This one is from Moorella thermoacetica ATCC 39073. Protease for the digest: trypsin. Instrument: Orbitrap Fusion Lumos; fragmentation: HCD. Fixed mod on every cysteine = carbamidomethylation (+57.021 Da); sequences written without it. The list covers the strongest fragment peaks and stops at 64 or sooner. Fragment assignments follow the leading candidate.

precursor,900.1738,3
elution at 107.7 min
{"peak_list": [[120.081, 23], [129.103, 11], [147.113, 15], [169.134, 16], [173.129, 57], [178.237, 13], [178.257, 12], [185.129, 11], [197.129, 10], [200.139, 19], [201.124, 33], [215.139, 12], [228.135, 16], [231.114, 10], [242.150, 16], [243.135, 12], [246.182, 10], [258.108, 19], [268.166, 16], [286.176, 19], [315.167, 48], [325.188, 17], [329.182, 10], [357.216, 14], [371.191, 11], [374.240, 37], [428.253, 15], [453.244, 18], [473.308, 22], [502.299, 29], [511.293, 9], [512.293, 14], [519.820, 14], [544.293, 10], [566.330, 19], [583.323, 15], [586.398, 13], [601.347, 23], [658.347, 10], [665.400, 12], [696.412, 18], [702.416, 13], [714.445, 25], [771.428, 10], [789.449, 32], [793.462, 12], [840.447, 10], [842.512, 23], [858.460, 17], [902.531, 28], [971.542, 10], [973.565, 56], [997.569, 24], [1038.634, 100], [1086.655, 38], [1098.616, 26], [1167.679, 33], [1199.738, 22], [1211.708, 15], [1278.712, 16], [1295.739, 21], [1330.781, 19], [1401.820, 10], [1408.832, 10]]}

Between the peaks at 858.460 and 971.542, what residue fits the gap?
The interval measures 113.082 and matches leucine or isoleucine (L/I), residue mass 113.084.

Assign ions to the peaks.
{"147.113": "y1 +K", "246.182": "y2 +V", "374.240": "y4 +GA", "473.308": "y5 +V", "586.398": "y6 +I", "714.445": "y7 +Q", "842.512": "y8 +Q", "1038.634": "y10 +PV", "519.820": "y10^2", "1167.679": "y11 +E", "1295.739": "y12 +Q", "1408.832": "y13 +L", "201.124": "b2 +TV", "315.167": "b3 +N", "428.253": "b4 +I", "858.460": "b8", "971.542": "b9 +I", "129.103": "y1-18", "357.216": "y4-17", "1278.712": "y12-17", "511.293": "b5-18", "840.447": "b8-18", "173.129": "a2", "169.134": "internal PV-28", "185.129": "internal AL", "197.129": "internal PV", "200.139": "internal NI-28", "215.139": "internal IT", "228.135": "internal NI", "242.150": "internal LQ", "243.135": "internal LE", "258.108": "internal QE", "268.166": "internal TAL-18", "286.176": "internal TAL", "325.188": "internal PVQ", "329.182": "internal NIT", "371.191": "internal LQE", "453.244": "internal PVQQ", "566.330": "internal PVQQI", "665.400": "internal PVQQIV", "120.081": "imm(F)"}

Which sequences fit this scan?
{"TVNITSLEIFTALQEPVQQIVGAVK": 0.99}

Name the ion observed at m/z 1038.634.
m/z 1038.634 is y10: the last 10 residues (PVQQIVGAVK), charge 1+.

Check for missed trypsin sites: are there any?
None present.

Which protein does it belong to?
Cell shape-determining protein MreB (mreB, Q2RFY6), residues 239 to 263; number of other genes with the same peptide: 1.

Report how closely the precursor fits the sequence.
The deviation from the calculated m/z of 900.1724 is +1.6 ppm.